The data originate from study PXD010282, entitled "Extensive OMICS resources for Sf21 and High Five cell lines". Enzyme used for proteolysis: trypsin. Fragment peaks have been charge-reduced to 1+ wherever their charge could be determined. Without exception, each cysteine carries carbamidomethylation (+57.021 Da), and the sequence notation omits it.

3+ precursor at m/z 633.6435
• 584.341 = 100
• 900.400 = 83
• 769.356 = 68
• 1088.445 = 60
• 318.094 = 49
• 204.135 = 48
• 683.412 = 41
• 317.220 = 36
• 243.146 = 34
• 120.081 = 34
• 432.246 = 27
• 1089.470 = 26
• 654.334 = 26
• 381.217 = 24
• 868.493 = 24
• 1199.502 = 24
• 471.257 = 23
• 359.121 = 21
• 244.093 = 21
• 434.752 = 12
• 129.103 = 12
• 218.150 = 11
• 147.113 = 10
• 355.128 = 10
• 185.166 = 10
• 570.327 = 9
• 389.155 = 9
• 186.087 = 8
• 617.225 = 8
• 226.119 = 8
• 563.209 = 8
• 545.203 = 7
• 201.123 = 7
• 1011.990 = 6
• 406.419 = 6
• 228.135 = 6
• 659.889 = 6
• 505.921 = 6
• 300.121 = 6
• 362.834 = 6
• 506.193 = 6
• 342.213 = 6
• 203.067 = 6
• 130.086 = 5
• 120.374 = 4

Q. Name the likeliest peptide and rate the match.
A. NKLDIVQGMMDCLYAK, probability 99%

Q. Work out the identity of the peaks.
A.
  147.113 y1
  218.150 y2
  381.217 y3
  654.334 y5
  769.356 y6
  900.400 y7
  1088.445 y9
  243.146 b2
  471.257 b4
  584.341 b5
  683.412 b6
  342.213 b6++
  868.493 b8
  434.752 b8++
  129.103 y1-H2O
  130.086 y1-NH3
  201.123 y2-NH3
  1199.502 y10-NH3
  226.119 b2-NH3
  186.087 QG internal
  228.135 VQ internal

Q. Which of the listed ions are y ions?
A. y1, y2, y3, y5, y6, y7 and y9.